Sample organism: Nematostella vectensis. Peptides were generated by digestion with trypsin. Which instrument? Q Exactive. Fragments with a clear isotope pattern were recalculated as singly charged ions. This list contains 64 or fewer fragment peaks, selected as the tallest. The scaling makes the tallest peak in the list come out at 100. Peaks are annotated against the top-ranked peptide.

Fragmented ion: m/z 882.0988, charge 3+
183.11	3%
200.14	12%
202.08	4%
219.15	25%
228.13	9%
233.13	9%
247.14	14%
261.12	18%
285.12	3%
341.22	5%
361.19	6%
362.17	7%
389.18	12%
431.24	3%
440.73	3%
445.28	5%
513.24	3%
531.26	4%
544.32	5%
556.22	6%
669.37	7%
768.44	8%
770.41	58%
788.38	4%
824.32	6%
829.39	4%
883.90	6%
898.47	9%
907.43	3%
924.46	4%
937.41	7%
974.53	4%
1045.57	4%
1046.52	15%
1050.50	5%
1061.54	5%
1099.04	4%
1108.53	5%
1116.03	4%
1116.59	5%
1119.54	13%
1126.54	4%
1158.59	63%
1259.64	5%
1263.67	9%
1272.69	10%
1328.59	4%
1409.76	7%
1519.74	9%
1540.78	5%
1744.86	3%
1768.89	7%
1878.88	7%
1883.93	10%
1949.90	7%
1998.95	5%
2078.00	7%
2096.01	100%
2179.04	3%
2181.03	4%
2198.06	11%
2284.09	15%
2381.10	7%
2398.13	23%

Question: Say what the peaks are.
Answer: y4 at 445.28, y6 +SH at 669.37, y7 +V at 768.44, y9 +YD at 1046.52, y11 +LI at 1272.69, y12 +H at 1409.76, y15 +LDM at 1768.89, y16 +D at 1883.93, y17 +D at 1998.95, y18 +P at 2096.01, y19++ +T at 1099.04, y20 +S at 2284.09, y21 +N at 2398.13, b2 +VF at 247.14, b3 +N at 361.19, y2-H2O at 200.14, y18-H2O at 2078.00, y19-H2O at 2179.04, y21-NH3 at 2381.10, b5-H2O at 531.26, a2 at 219.15, int(NS) at 202.08, int(NI) at 228.13, int(PDDLD) at 556.22

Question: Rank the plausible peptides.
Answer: VFNSTPDDLDMHLIYDVSHNIAK
Reliability: 0.99

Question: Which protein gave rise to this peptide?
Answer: RNA-splicing ligase RtcB homolog (v1g198406, A7RKF6), residues 335 to 357 (not unique: other genes encoding it, 1).